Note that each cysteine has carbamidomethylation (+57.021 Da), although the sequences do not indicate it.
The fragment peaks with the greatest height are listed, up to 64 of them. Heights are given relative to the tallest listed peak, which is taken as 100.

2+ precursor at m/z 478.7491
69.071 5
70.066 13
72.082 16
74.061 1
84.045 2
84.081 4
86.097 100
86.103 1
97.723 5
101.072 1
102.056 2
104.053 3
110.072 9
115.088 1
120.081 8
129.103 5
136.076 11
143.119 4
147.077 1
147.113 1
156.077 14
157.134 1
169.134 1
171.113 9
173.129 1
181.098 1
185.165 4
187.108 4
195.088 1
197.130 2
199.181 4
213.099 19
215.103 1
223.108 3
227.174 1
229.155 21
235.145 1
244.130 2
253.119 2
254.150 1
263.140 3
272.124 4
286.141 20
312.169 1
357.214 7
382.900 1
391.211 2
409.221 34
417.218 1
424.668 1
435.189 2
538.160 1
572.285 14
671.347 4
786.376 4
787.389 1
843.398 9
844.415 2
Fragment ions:
| m/z | ion |
|---|---|
| 156.077 | y1 +H |
| 213.099 | y2 +G |
| 312.169 | y3 +V |
| 409.221 | y4 +P |
| 572.285 | y5 +Y |
| 671.347 | y6 +V |
| 786.376 | y7 +D |
| 843.398 | y8 +G |
| 171.113 | b2 +IG |
| 286.141 | b3 +D |
| 195.088 | y2-H2O |
| 391.211 | y4-H2O |
| 143.119 | a2 |
| 169.134 | int(PV-CO) |
| 187.108 | int(DV-CO) |
| 197.130 | int(PV) |
| 215.103 | int(DV) |
| 235.145 | int(VY-CO) |
| 254.150 | int(PVG) |
| 263.140 | int(VY) |
| 272.124 | int(GDV) |
| 417.218 | int(YPVG) |
| 435.189 | int(GDVY) |
| 70.066 | immonium P |
| 72.082 | immonium V |
| 86.097 | immonium L/I |
| 110.072 | immonium H |
| 136.076 | immonium Y |
Putative IDs:
1. IGDVYPVGH, 99%
PTMs: none; Monoisotopic mass: 955.4763 Da; Mass error: +7.6 ppm; Intensity explained: 76%; Bonds covered: 8 of 8; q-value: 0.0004; Protein match: Calponin-homology (CH) domain-containing protein (NEMVEDRAFT_v1g239614, A7RNL3); Position in protein: 2246-2254; Organism: Nematostella vectensis; Peptide ends: one end was not made by the enzyme

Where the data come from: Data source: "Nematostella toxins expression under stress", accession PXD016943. Species: Nematostella vectensis. The protease here was trypsin. Fragment spectra were generated by HCD and measured on Q Exactive.